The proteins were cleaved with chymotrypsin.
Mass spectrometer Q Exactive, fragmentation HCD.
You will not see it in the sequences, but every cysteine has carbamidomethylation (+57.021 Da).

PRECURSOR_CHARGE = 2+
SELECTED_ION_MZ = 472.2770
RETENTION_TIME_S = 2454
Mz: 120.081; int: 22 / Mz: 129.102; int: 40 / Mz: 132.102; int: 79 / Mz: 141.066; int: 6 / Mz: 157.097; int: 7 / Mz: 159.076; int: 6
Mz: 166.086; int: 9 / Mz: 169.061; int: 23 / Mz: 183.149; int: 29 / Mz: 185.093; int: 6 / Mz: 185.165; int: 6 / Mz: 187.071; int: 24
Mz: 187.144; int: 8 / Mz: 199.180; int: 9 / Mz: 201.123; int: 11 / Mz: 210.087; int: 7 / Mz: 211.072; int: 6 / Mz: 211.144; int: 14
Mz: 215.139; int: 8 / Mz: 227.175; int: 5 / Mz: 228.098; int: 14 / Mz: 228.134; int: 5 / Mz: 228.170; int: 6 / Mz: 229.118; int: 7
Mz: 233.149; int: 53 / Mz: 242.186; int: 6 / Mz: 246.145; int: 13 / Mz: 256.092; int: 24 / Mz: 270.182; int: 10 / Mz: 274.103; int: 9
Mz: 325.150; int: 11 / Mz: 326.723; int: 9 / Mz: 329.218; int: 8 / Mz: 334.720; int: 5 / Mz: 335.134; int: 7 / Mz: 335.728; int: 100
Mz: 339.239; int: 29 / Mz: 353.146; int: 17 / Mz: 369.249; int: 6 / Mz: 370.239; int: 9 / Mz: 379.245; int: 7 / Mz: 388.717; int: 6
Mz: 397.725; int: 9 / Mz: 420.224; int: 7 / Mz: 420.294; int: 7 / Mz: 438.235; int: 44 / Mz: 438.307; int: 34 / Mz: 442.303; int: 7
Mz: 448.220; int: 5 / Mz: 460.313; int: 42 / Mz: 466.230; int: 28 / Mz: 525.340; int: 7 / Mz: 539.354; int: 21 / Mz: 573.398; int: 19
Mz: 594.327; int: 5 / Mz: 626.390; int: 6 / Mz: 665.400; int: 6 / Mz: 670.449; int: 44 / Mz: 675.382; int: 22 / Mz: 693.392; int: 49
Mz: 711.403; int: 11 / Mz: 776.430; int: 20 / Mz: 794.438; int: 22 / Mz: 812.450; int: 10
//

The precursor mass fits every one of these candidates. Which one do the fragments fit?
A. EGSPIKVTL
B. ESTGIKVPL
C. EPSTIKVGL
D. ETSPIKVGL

Answer: A
b and y ions matched in the spectrum: 11 for A, 2 for B, 2 for C and 2 for D.

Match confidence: high
Labelled peaks:
m/z 335.73: y6++
m/z 132.10: y1
m/z 233.15: y2
m/z 693.39: b7-H2O
m/z 670.45: y6
m/z 460.31: y4
m/z 438.31: internal PIKV
m/z 183.15: internal PI-CO
m/z 339.24: internal PIK
m/z 466.23: b5-H2O
m/z 256.09: b3-H2O
m/z 187.07: b2
m/z 169.06: b2-H2O
m/z 794.44: b8-H2O
m/z 539.35: internal PIKVT
m/z 573.40: y5
m/z 353.15: b4-H2O
m/z 211.14: internal PI
m/z 711.40: b7
m/z 201.12: internal VT
m/z 812.45: b8
m/z 274.10: b3
m/z 370.24: y7-H2O++
m/z 326.72: y6-H2O++
m/z 397.73: b8-H2O++
m/z 329.22: internal KVT
m/z 215.14: y2-H2O
m/z 442.30: y4-H2O
m/z 157.10: internal SP-CO
m/z 379.25: y7++
m/z 159.08: a2
m/z 242.19: internal IK
m/z 185.09: internal SP
m/z 228.17: internal KV
m/z 594.33: b6-H2O